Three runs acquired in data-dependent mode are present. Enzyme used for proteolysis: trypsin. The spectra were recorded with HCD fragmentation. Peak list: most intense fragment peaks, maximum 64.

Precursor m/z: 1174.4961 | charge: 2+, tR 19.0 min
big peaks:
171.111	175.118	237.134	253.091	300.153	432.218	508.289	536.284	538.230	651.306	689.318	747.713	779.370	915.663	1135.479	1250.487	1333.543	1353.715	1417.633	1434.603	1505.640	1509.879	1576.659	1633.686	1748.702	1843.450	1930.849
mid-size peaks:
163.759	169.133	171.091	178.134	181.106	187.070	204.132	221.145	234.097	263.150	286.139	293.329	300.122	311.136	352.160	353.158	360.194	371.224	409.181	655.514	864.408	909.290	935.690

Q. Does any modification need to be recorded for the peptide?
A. Yes. To report: oxidation on M11.

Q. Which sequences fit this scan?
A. IGEVHDGAATM[Oxidation]DWMEQEQER
Match confidence: 99%

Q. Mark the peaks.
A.
300.153,b3
1135.479,y8
1633.686,y14-CH4SO
175.118,y1
171.111,b2
1748.702,y15-CH4SO
508.289,a5
651.306,b6
1333.543,y10-CH4SO
779.370,b8
536.284,b5
432.218,y3
1576.659,y13-CH4SO
689.318,y5
352.160,internal VHD
286.139,internal GEV
409.181,internal VHDG